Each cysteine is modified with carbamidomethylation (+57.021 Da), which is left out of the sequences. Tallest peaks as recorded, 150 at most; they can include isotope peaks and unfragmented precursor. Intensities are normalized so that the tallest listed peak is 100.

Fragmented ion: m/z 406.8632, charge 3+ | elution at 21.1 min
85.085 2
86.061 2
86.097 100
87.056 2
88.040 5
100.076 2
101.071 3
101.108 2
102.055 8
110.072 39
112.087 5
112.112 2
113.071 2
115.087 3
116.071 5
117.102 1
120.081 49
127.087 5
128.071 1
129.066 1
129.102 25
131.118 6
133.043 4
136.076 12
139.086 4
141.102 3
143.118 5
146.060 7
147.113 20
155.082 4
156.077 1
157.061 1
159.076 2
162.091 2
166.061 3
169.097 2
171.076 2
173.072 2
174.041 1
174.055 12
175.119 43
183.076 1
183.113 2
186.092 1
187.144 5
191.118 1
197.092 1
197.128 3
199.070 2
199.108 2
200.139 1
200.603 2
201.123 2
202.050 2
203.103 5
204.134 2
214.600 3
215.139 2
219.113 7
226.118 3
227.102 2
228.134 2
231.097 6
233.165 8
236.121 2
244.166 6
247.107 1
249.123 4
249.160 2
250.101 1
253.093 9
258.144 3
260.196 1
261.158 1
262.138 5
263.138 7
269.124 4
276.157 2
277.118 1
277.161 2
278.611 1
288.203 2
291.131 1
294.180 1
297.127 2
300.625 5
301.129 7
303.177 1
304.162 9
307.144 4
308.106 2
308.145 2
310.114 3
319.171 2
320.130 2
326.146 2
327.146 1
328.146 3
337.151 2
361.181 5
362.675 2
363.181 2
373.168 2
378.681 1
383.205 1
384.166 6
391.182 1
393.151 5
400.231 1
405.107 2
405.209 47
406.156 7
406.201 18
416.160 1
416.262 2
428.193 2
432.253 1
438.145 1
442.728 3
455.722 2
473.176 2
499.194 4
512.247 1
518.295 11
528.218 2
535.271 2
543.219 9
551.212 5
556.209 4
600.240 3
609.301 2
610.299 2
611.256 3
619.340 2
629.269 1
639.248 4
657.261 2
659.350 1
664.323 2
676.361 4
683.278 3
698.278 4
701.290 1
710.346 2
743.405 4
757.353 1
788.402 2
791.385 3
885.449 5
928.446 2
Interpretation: (+26.02)-TYHDGTITER (confidence 0.75); something else (confidence 0.25)
Peak labels: 86.097 = imm. L/I, 405.209 = y3, 175.119 = y1, 110.072 = imm. H, 136.076 = imm. Y, 518.295 = y4, 304.162 = y2, 253.093 = HD internal, 543.219 = b4, 102.055 = imm. E, 301.129 = YH internal, 263.138 = a2, 231.097 = TE internal, 300.625 = b5++, 88.040 = imm. D, 203.103 = TE-CO internal, 187.144 = TI-CO internal, 112.087 = imm. R-NH3, 676.361 = y6, 197.128 = TI-H2O internal, 310.114 = HDG internal, 791.385 = y7, 600.240 = b5, 214.600 = b3++, 683.278 = b6-H2O, 215.139 = TI internal, 428.193 = b3, 928.446 = y8, 619.340 = y5, 473.176 = YHDG internal, 159.076 = GT internal, 100.076 = a1, 455.722 = y8-H2O++, 701.290 = b6, 291.131 = b2, 128.071 = b1

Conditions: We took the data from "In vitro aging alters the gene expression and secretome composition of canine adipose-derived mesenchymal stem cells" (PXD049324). The origin of the sample is Canis lupus familiaris. Experimental condition: strain: adipose-derived mesenchymal stem cells; material: secretome (conditioned culture medium); health: healthy donor; medium: serum-free DMEM low glucose, 48 h; extract: TCA/deoxycholate protein precipitation, trypsin digest. The protease used was trypsin. Instrument used: Q Exactive Plus.